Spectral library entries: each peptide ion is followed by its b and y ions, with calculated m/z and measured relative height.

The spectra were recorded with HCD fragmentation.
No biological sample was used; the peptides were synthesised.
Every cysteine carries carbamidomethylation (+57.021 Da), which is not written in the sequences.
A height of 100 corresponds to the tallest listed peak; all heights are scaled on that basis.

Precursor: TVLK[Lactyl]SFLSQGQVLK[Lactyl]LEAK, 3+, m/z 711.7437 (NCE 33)
<pre>
	(147.113;37) y1
	(201.123;53) b2
	(218.150;22) y2
	(314.207;73) b3
	(347.193;19) y3
	(460.277;50) y4
	(514.324;12) b4
	(660.393;58) y5
	(748.424;11) b6
	(773.477;100) y6
	(861.508;11) b7
	(872.545;49) y7
	(1000.604;20) y8
	(1057.625;32) y9
</pre>

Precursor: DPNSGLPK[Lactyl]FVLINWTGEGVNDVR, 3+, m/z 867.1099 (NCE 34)
<pre>
	(175.119;27) y1
	(213.087;5) b2
	(274.187;97) y2
	(327.130;6) b3
	(389.214;5) y3
	(414.162;5) b4
	(441.222;22) b8^2
	(471.183;14) b5
	(503.257;14) y4
	(514.756;16) b9^2
	(564.290;10) b10^2
	(584.267;64) b6
	(602.326;6) y5
	(620.832;2) b11^2
	(659.347;55) y6
	(680.336;2) y12^2
	(681.320;2) b7
	(788.390;15) y7
	(845.411;100) y8
	(881.436;29) b8
	(946.459;99) y9
	(1008.531;3) y17^2
	(1028.505;36) b9
	(1127.573;32) b10
	(1132.538;45) y10
	(1240.657;19) b11
	(1242.648;4) y22^2
	(1246.581;75) y11
	(1353.741;6) b12
	(1359.665;22) y12
	(1467.784;2) b13
	(1472.749;10) y13
	(1571.818;3) y14
</pre>

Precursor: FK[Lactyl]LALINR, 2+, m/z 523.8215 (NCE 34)
<pre>
	(175.119;9) y1
	(289.162;4) y2
	(348.192;28) b2
	(402.246;7) y3
	(450.287;2) y7^2
	(461.276;7) b3
	(515.330;13) y4
	(532.313;1) b4
	(586.367;46) y5
	(699.451;100) y6
	(899.567;11) y7
</pre>

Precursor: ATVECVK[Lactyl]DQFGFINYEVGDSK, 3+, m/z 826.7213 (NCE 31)
<pre>
	(147.113;100) y1
	(173.092;78) b2
	(175.090;8) y3^2
	(234.145;28) y2
	(272.160;55) b3
	(399.187;17) y7^2
	(401.203;28) b4
	(406.193;54) y4
	(456.209;9) y8^2
	(505.262;76) y5
	(512.751;5) y9^2
	(586.285;20) y10^2
	(625.790;3) b10^2
	(634.304;39) y6
	(752.359;8) y13^2
	(797.368;23) y7
	(841.398;14) b14^2
	(911.411;37) y8
	(975.445;36) b8
	(1024.495;43) y9
	(1103.504;5) b9
	(1104.002;5) y18^2
	(1171.563;26) y10
	(1204.060;21) y20^2
	(1228.584;27) y11
	(1250.572;6) b10
	(1567.746;4) b13
	(1618.738;12) y14
	(1973.895;18) b16
</pre>